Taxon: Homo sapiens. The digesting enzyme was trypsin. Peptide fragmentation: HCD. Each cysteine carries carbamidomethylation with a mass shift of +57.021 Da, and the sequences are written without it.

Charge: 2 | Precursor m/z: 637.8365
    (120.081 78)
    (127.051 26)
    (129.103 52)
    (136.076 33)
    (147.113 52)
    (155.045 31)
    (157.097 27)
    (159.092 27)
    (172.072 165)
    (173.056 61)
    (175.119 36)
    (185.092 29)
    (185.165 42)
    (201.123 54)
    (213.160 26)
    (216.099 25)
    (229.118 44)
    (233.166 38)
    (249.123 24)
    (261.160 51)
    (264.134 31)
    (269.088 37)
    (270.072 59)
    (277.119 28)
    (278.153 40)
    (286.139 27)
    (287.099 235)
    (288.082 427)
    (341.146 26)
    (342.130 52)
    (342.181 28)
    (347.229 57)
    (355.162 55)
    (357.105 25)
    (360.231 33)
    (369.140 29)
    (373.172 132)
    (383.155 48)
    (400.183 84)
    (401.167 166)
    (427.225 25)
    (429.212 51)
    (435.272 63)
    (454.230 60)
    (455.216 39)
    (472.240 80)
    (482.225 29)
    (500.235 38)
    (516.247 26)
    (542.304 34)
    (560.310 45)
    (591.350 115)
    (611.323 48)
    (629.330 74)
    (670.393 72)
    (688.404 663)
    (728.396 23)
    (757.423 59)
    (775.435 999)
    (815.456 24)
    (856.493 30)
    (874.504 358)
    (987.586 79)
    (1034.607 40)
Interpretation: N[+0.9840]GDLVSPPFSLK (99%)
Modified residues: deamidation on N1; Formula: C58H91N13O19; Share of listed intensity explained: 71%; Bond coverage: 8 of 11; Protein's organism: Homo sapiens; Observed mass: 1273.658 Da
Fragment assignments:
775.435	y7
688.404	y6
288.082	b3
874.504	y8
401.167	b4
373.172	a4
591.350	y5
472.240	a5
987.586	y9
120.081	imm F
670.393	y6-H2O
173.056	b2
757.423	y7-H2O
270.072	b3-H2O
347.229	y3
201.123	int(SL)
129.103	y1-H2O
147.113	y1
429.212	int(SPPF)
383.155	b4-H2O
229.118	int(DL)
185.165	int(LV-CO)
500.235	b5
155.045	b2-H2O
856.493	y8-H2O
482.225	b5-H2O
185.092	int(SP)
342.181	int(PPF)
157.097	int(SP-CO)
286.139	int(GDL)
213.160	int(LV)